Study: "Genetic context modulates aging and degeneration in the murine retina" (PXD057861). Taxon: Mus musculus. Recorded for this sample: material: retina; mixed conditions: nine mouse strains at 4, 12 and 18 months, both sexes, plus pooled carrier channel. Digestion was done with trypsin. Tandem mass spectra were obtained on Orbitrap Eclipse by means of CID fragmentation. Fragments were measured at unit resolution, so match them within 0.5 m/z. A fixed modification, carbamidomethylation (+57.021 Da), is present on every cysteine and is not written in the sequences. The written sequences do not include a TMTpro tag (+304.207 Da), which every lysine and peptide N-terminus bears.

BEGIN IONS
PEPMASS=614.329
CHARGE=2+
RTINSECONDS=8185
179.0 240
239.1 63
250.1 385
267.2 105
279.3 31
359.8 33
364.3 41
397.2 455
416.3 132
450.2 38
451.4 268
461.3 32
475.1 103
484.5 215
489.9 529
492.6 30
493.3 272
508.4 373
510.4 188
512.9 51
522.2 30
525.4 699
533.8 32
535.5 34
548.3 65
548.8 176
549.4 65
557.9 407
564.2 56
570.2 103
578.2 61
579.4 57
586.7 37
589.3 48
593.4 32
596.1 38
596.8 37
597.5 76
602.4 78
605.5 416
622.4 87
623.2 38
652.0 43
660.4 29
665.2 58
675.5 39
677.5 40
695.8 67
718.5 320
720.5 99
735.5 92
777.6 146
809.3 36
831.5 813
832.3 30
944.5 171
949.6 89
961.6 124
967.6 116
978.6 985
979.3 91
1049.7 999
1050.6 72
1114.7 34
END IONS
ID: NWLLFAC 0.99
Elemental formula: C52[13C]7H87N11[15N]2O13S
Bonds covered: 5 of 6
From protein: Mitochondrial pyruvate carrier 1 (Mpc1, P63030)
Protein positions: 77-83
Taxon: Mus musculus
Precursor neutral mass: 1226.643 Da
Order taken from the database: W2-L3
Matched peaks: {"179.0": "y1", "250.1": "y2", "397.2": "y3", "510.4": "y4", "605.5": "parent-H2O^2+", "718.5": "b3", "809.3": "y6", "831.5": "b4", "832.3": "b4 13C", "961.6": "b5-NH3", "978.6": "b5", "1049.7": "b6", "1050.6": "b6 13C"}